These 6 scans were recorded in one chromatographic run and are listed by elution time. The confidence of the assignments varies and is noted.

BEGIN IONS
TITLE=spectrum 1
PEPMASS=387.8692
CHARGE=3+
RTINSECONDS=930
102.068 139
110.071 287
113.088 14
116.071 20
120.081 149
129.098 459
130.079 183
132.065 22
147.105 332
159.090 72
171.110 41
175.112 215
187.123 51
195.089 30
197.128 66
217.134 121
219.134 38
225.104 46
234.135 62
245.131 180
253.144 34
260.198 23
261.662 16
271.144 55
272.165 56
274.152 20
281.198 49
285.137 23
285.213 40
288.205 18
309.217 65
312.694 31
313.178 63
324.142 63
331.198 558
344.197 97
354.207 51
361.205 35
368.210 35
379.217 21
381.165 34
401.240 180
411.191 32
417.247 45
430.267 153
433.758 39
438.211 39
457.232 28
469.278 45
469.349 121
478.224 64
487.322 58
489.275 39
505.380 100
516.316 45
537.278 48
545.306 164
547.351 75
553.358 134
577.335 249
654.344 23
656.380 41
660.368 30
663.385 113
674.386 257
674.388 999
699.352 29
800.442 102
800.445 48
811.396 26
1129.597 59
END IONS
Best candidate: SSWHFVGNVK isolated at M+1, leaning, 70%
Peak labels: 110.071 -> imm. H, 120.081 -> imm. F, 159.090 -> imm. W, 417.247 -> y4, 516.316 -> y5, 537.278 -> y9^2, 663.385 -> y6, 800.442 -> y7

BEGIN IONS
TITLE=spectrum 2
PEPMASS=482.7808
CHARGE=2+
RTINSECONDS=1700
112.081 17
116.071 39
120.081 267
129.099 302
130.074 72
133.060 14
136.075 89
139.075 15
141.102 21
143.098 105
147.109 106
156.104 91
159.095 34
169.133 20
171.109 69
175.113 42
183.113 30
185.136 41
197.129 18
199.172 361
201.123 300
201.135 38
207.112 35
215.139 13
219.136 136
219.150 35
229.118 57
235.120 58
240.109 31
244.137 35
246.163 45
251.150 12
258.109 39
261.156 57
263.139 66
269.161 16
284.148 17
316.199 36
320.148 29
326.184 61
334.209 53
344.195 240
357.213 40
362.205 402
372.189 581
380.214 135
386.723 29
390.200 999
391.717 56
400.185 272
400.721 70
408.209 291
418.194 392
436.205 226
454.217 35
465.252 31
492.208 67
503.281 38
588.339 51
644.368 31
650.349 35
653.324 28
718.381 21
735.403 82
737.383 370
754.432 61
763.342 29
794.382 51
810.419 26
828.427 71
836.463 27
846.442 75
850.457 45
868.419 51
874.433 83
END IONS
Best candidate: LISFEQVK isolated at M+1, fairly confident, 85%
Peak labels: 120.081 -> imm. F, 357.213 -> y3-NH3, 503.281 -> y4, 650.349 -> y5, 718.381 -> b6, 737.383 -> y6, 850.457 -> y7

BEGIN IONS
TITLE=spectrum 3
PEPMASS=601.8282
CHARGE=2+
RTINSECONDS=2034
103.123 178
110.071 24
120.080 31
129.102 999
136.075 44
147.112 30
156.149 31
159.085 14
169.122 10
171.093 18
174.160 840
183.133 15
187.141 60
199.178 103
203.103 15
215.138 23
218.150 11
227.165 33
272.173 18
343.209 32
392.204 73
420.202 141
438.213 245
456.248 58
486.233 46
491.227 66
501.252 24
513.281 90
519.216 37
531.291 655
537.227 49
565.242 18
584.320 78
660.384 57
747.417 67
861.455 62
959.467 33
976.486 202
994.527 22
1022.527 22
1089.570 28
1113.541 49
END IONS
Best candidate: LLN(deam)NSGFIAPR, fairly confident, 90%
Peak labels: 120.080 -> imm. F, 199.178 -> a2, 272.173 -> y2, 343.209 -> y3, 456.248 -> b4, 660.384 -> y6, 747.417 -> y7, 861.455 -> y8, 959.467 -> y9-NH3, 976.486 -> y9, 1089.570 -> y10

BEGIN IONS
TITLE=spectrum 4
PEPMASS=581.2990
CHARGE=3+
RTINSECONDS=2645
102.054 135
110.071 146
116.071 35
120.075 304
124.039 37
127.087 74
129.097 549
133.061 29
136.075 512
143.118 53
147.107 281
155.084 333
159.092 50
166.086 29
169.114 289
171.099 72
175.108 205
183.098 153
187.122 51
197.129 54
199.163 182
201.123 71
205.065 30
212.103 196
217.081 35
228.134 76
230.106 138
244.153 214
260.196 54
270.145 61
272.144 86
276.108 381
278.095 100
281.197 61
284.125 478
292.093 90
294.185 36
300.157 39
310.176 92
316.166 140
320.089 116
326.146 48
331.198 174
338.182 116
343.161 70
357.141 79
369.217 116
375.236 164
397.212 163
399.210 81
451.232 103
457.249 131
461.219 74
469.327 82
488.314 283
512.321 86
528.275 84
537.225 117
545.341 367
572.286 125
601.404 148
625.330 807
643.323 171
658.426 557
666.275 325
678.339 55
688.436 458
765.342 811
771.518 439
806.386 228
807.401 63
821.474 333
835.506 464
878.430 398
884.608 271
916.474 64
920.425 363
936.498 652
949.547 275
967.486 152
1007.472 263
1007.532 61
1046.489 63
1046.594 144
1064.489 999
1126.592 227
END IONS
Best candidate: SLHFSAYNPVPAFYK isolated at M+1, confident, 99%
Peak labels: 110.071 -> imm. H, 136.075 -> imm. Y, 201.123 -> b2, 310.176 -> y2, 338.182 -> b3, 457.249 -> y3, 528.275 -> y4, 572.286 -> b5, 625.330 -> y5, 643.323 -> b6, 806.386 -> b7, 920.425 -> b8

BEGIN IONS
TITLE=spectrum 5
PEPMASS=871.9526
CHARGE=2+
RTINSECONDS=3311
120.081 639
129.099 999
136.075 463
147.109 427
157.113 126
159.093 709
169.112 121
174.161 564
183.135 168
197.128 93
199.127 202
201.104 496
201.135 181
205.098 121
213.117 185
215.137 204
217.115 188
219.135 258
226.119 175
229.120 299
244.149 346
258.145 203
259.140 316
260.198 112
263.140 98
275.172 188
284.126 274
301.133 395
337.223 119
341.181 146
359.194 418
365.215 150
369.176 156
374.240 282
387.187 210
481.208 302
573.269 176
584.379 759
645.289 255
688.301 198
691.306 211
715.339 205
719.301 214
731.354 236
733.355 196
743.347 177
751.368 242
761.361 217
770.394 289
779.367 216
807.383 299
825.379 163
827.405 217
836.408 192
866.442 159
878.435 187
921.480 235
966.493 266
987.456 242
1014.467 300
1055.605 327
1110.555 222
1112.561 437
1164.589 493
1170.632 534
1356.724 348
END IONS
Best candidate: TN(deam)GLWDDAIATPIVQK, fairly confident, 85%
Peak labels: 159.093 -> imm. W, 258.145 -> y2-NH3, 275.172 -> y2, 359.194 -> a4, 369.176 -> b4-H2O, 374.240 -> y3, 387.187 -> b4, 573.269 -> b5, 584.379 -> y5, 688.301 -> b6, 987.456 -> b9, 1055.605 -> y10, 1170.632 -> y11, 1356.724 -> y12

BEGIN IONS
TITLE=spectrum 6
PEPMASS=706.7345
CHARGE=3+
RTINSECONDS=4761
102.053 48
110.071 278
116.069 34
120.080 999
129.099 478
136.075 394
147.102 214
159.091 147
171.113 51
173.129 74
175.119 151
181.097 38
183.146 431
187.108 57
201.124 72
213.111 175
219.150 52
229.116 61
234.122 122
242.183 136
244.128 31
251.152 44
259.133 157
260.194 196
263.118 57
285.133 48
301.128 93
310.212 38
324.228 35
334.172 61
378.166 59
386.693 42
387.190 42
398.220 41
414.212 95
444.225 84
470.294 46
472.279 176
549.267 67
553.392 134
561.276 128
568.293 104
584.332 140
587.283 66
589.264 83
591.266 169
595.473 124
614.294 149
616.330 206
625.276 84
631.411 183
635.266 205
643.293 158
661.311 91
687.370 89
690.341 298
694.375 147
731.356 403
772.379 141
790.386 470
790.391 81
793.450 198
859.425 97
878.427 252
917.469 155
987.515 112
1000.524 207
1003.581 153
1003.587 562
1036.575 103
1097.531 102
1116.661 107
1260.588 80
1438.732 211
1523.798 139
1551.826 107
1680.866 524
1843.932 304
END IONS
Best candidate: YHLFTQPILPLVTEFVAK isolated at M+2, confident, 99%
Peak labels: 102.053 -> imm. E, 110.071 -> imm. H, 120.080 -> imm. F, 136.075 -> imm. Y, 201.124 -> y2-NH3, 301.128 -> b2, 310.212 -> PLV internal, 324.228 -> PIL internal, 378.166 -> TEF internal, 386.693 -> b6-H2O^2, 398.220 -> HLF internal, 414.212 -> b3, 444.225 -> b7^2, 561.276 -> b4, 687.370 -> PLVTEF internal, 694.375 -> y6, 772.379 -> b6-H2O, 790.386 -> b6, 793.450 -> y7, 1000.524 -> b8, 1003.581 -> y9, 1116.661 -> y10

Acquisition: Digestion of the proteins employed trypsin.